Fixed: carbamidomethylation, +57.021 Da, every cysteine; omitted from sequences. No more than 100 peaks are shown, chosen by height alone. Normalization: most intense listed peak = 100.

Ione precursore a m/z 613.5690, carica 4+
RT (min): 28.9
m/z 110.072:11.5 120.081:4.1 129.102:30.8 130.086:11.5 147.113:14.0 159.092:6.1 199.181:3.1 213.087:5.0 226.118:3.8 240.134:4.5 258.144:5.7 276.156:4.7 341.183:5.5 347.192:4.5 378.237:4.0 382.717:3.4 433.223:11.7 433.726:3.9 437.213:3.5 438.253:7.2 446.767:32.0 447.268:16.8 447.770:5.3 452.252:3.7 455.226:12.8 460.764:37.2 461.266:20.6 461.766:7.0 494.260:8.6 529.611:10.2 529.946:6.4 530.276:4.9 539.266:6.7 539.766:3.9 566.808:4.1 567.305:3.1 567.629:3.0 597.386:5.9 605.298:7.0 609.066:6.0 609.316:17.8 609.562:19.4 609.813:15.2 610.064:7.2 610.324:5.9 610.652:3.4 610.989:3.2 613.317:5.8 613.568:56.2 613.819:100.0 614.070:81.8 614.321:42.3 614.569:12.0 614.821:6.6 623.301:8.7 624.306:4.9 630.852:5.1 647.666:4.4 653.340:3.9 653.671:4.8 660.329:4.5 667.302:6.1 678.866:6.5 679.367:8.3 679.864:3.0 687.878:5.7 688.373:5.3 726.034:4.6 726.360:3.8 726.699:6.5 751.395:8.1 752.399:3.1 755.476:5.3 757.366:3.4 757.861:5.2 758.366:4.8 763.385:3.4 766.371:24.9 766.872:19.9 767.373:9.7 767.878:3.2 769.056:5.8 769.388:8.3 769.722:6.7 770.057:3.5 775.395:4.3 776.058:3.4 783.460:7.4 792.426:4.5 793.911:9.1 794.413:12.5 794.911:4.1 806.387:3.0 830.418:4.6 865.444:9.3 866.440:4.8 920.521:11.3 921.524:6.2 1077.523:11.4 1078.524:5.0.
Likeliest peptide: RKALQWHPDKNPDNKEFAEK (almost certain)
PTMs: none
Monoisotopic mass: 2450.2455 Da
Explained intensity: 84%
Backbone bonds with an ion: 13 of 19
Stretches of unproven order: R1-Q5, P8-D9, P12-D13
Fragment matches: 110.072 = Imm-H; 120.081 = Imm-F; 129.102 = y1-H2O; 130.086 = y1-NH3; 147.113 = y1; 159.092 = Imm-W; 213.087 = PD internal; 258.144 = y2-H2O; 276.156 = y2; 341.183 = PDK internal; 347.192 = y3; 433.223 = y7(2+); 433.726 = y7(2+) 13C; 452.252 = b7-NH3(2+); 455.226 = PDKN internal; 460.764 = b7(2+); 461.266 = b7(2+) 13C; 461.766 = b7(2+) 13C2; 494.260 = y4; 529.611 = b13(3+); 529.946 = b13(3+) 13C; 530.276 = b13(3+) 13C2; 539.266 = y9(2+); 539.766 = y9(2+) 13C; 566.808 = b9(2+); 567.305 = b9(2+) 13C; 567.629 = b14(3+); 597.386 = b5; 605.298 = y5-H2O; 609.066 = parent-H2O(4+); 609.316 = parent-NH3(4+); 609.562 = parent-NH3(4+) 13C; 609.813 = parent-NH3(4+) 13C2; 610.064 = parent-NH3(4+) 13C3; 613.568 = parent(4+); 613.819 = parent(4+) 13C; 614.070 = parent(4+) 13C2; 614.321 = parent(4+) 13C3; 623.301 = y5; 624.306 = y5 13C; 630.852 = b10(2+); 653.340 = b16(3+); 653.671 = b16(3+) 13C; 660.329 = y11(2+); 667.302 = PDKNPD internal; 678.866 = b11-H2O(2+); 679.367 = b11-NH3(2+); 679.864 = b11-NH3(2+) 13C; 687.878 = b11(2+); 688.373 = b11(2+) 13C; 726.034 = b18(3+); 751.395 = y6; 752.399 = y6 13C; 757.366 = y13-H2O(2+); 757.861 = y13-NH3(2+); 758.366 = y13-NH3(2+) 13C; 766.371 = y13(2+); 766.872 = y13(2+) 13C; 767.373 = y13(2+) 13C2; 767.878 = y13(2+) 13C3; 769.056 = b19(3+); 769.388 = b19(3+) 13C; 769.722 = b19(3+) 13C2; 770.057 = b19(3+) 13C3; 783.460 = b6; 793.911 = b13(2+); 794.413 = b13(2+) 13C; 794.911 = b13(2+) 13C2; 865.444 = y7; 866.440 = y7 13C; 920.521 = b7; 921.524 = b7 13C; 1077.523 = y9; 1078.524 = y9 13C

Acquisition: This one is from Homo sapiens. The digesting enzyme was trypsin. Frag. method: HCD.